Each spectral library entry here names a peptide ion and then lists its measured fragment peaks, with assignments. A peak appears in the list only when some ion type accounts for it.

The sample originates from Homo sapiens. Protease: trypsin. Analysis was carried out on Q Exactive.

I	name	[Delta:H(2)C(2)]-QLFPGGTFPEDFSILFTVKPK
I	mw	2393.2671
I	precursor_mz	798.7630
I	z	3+
MZ  abundance  Annotation
268.165  1000  b(2)
120.081  875  imm. F
240.171  755  a(2)
1980.041  730  y(18)
129.102  428  y(1)-H2O
244.166  326  y(2)
1521.848  299  y(13) 13C
226.154  260  y(2)-H2O
127.087  225  a(1)
1520.844  202  y(13)
415.236  199  b(3)
832.530  198  y(7)
342.130  182  int(PED)
372.261  167  y(3)
387.239  164  a(3)
719.450  156  y(6)
572.377  144  y(5)
460.220  139  int(PGGTF)
212.104  134  int(PGG)
313.151  125  int(PGGT)
155.081  98  b(1)
251.139  86  b(2)-NH3
981.519  71  y(18)-H2O++
227.102  42  int(PE)
201.123  38  int(SI)
1032.661  37  y(9)
913.484  34  y(16)++
1064.058  33  y(19)++
216.098  32  int(GGT)
1294.731  31  y(11)
147.113  30  y(1)
1055.547  26  y(19)-NH3++
173.128  25  int(SI-CO)
471.330  25  y(4)
199.108  24  int(PE-CO)
ID confidence: 90%

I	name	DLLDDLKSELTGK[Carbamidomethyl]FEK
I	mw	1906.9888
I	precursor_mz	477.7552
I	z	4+
MZ  abundance  Annotation
201.123  1000  a(2)
1566.794  326  y(13)
129.102  265  y(1)-H2O
766.404  191  y(6)
229.117  191  b(2)
1095.562  161  y(9)
120.081  128  imm. F
1223.657  128  y(10)
665.359  117  y(5)
1336.743  84  y(11)
199.180  77  int(LL-CO)
344.144  70  int(LDD)
147.112  68  y(1)
563.289  67  b(10)-NH3++
423.222  67  y(3)
1548.787  64  y(13)-H2O
227.175  64  int(LL)
726.888  53  y(12)++ 13C
608.336  52  y(4)
130.086  51  y(1)-NH3
879.495  45  y(7)
560.632  42  y(14)+++
726.387  42  y(12)++
217.081  33  int(SE)
231.061  25  int(DD)
242.185  24  int(LK)
258.143  23  y(2)-H2O
1008.534  21  y(8)
197.128  20  int(LT-H2O)
333.187  20  y(5)++
603.822  18  y(10)-NH3++
215.138  17  int(LT)
187.143  17  int(LT-CO)
ID confidence: 90%